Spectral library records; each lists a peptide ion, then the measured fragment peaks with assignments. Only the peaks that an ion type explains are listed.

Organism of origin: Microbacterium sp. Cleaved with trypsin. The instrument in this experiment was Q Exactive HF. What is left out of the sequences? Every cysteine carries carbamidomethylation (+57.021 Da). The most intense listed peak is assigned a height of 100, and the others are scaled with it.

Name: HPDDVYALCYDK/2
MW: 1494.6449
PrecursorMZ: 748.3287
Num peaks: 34
110.072 100 Imm-H
129.102 14 y1-H2O
130.086 13 y1-NH3
133.044 10 Imm-C(cam)
136.076 24 Imm-Y
147.113 17 y1
185.092 3 PD-CO internal
213.087 3 PD internal
235.120 42 b2
245.114 2 y2-NH3
262.140 15 y2
274.120 3 LC internal
328.115 16 PDD internal
332.134 13 b3-H2O
425.205 9 y3
427.184 3 PDDV internal
439.130 3 CYD internal
585.234 15 y4
661.284 4 PDDVYA internal
698.322 11 y5
727.309 3 b6
739.329 4 precursor-H2O++
769.353 9 y6
798.339 3 b7
893.407 4 b8-H2O
911.424 3 b8
932.423 13 y7
1031.477 4 y8
1053.451 4 b9-H2O
1146.517 13 y9
1244.519 3 y10-NH3
1261.545 17 y10
1331.533 2 b11-H2O
1358.590 27 y11
Confidence: 0.99

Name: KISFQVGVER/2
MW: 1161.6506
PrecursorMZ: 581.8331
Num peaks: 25
84.081 69 Imm-K-NH3
86.097 9 Imm-L/I
101.071 3 Imm-Q
101.108 9 a1
120.081 3 Imm-F
175.119 14 y1
207.113 2 SF-CO internal
214.192 5 a2
224.176 5 b2-H2O
225.160 4 b2-NH3
235.109 2 SF internal
242.186 9 b2
287.135 2 y2-NH3
304.161 2 y2
329.219 3 b3
363.167 3 SFQ internal
460.252 11 y4
559.320 11 y5
670.352 2 y6-NH3
687.380 10 y6
834.447 14 y7
903.473 3 y8-H2O
904.457 2 y8-NH3
921.480 100 y8
1034.563 28 y9
Confidence: 0.99

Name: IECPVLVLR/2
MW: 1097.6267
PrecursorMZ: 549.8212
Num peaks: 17
84.045 4 Imm-E-H2O
86.097 100 Imm-L/I
102.056 5 Imm-E
133.043 50 Imm-C(cam)
175.119 21 y1
215.139 35 a2
243.134 31 b2
288.205 4 y2
310.213 4 PVL internal
357.160 5 CPV internal
387.272 4 y3
403.164 6 b3
500.356 15 y4
599.425 11 y5
696.479 77 y6
856.510 37 y7
985.544 6 y8
Confidence: 0.99

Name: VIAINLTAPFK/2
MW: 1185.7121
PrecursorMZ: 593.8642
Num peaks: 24
84.081 7 Imm-K-NH3
86.097 100 Imm-L/I
120.081 6 Imm-F
129.103 10 y1-H2O
130.087 4 y1-NH3
147.113 8 y1
157.134 18 IA-CO internal
185.129 10 IA internal
185.165 64 a2
200.139 2 IN-CO internal
213.160 31 b2
217.134 2 PF-CO internal
228.135 7 IN internal
245.130 1 PF internal
284.197 16 b3
294.182 2 y2
299.173 5 AIN internal
391.235 29 y3
462.273 10 y4
563.321 6 y5
676.406 4 y6
790.447 14 y7
903.526 6 y8
974.566 28 y9
Confidence: 0.99

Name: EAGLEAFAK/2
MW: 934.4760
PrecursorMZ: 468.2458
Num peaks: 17
84.045 6 Imm-E-H2O
84.081 11 Imm-K-NH3
86.097 100 Imm-L/I
102.056 11 a1
120.081 24 Imm-F
129.102 15 y1-H2O
143.118 20 GL-CO internal
147.113 10 y1
171.113 4 GL internal
173.092 5 a2
183.077 6 b2-H2O
218.150 5 y2
353.182 4 b4-H2O
365.219 5 y3
436.258 6 y4
565.300 11 y5
735.408 4 y7
Confidence: 0.99